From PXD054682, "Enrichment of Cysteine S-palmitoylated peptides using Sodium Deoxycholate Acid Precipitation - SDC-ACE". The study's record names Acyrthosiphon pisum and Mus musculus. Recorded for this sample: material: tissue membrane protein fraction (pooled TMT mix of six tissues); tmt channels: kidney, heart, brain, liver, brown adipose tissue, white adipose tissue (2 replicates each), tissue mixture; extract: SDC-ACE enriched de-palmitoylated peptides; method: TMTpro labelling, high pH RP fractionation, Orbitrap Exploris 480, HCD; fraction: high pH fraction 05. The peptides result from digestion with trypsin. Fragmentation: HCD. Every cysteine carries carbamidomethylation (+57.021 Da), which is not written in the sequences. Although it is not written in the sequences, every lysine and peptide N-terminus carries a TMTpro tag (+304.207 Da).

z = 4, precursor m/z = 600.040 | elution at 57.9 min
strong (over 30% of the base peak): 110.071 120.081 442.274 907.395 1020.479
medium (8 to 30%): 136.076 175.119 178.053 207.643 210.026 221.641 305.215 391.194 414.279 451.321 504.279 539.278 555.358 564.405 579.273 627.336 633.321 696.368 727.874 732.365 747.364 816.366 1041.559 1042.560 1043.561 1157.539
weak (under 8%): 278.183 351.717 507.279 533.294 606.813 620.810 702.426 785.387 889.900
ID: HIFM[Oxidation]NNYHLCNEISER
Reliability: 0.99
Modifications: oxidation on M4
Molecular formula: C97[13C]7H158N28[15N]2O31S2
Calculated mass: 2396.1326 Da
Cleavages seen: 12 of 15
Organism: Mus musculus
Neutral mass: 2396.131 Da
Order not fixed by the main ion series: M4-N6, S14-E15
Fragment annotation:
* 175.119 = y1
* 391.194 = y3
* 504.279 = y4
* 633.321 = y5
* 747.364 = y6
* 907.395 = y7
* 1020.479 = y8
* 1157.539 = y9
* 579.273 = y9(2+)
* 442.274 = b1
* 221.641 = b1(2+)
* 555.358 = b2
* 278.183 = b2(2+)
* 702.426 = b3
* 351.717 = b3(2+)
* 539.278 = b6(2+)
* 620.810 = b7(2+)
* 414.279 = a1
* 110.071 = imm(H)
* 120.081 = imm(F)
* 136.076 = imm(Y)
* 305.215 = intact tag